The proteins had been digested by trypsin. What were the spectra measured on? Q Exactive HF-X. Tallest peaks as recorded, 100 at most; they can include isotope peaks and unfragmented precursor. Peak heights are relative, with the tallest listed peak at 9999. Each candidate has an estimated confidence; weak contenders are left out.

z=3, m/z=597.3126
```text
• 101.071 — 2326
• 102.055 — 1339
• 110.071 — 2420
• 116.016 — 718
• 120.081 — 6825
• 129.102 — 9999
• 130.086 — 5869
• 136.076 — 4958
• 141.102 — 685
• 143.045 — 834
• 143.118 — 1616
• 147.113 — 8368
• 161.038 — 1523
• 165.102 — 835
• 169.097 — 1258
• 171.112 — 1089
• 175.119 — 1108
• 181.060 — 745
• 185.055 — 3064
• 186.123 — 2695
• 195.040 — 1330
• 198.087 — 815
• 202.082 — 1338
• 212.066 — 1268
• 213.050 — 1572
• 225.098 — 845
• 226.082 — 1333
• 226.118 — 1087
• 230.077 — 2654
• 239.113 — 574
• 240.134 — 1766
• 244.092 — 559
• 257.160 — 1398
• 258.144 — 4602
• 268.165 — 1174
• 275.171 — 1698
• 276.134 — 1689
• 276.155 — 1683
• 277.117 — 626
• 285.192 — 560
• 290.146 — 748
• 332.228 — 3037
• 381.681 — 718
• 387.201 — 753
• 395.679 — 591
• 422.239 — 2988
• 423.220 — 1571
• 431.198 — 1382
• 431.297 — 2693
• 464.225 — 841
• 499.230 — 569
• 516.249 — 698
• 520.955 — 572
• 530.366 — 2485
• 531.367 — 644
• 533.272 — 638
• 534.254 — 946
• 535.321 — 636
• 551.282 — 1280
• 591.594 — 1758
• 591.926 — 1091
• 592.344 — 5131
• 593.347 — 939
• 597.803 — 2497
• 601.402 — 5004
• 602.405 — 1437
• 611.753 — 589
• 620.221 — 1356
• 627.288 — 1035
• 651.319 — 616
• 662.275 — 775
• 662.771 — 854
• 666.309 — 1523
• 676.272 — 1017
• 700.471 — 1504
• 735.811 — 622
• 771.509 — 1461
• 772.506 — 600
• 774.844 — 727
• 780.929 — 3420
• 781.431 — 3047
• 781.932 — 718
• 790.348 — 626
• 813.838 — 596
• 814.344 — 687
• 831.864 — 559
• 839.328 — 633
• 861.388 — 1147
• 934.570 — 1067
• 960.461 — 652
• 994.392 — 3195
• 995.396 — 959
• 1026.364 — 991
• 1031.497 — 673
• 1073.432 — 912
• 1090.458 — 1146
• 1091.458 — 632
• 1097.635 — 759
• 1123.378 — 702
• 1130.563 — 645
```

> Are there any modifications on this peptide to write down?
Yes, it has carbamidomethylation on K14.

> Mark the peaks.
{"101.071": "Q immonium", "110.071": "H immonium", "129.102": "y1-H2O", "130.086": "y1-NH3", "136.076": "Y immonium", "147.113": "y1", "202.082": "a2", "212.066": "b2-H2O", "213.050": "b2-NH3", "230.077": "b2", "332.228": "y2", "431.297": "y3", "464.225": "internal PQTH", "520.955": "y13+++", "530.366": "y4", "531.367": "y4 iso1", "601.402": "y5", "602.405": "y5 iso1", "627.288": "internal PQTHY", "676.272": "b6-NH3", "700.471": "y6", "771.509": "y7", "772.506": "y7 iso1", "780.929": "y13++", "781.431": "y13++ iso1", "781.932": "y13++ iso2", "790.348": "internal PQTHYY", "839.328": "b7-NH3", "934.570": "y8", "1073.432": "b9-NH3", "1090.458": "b9", "1091.458": "b9 iso1", "1097.635": "y9"}

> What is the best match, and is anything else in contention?
1) DNPQTHYYAVAVVK(cam)K (confidence 0.90)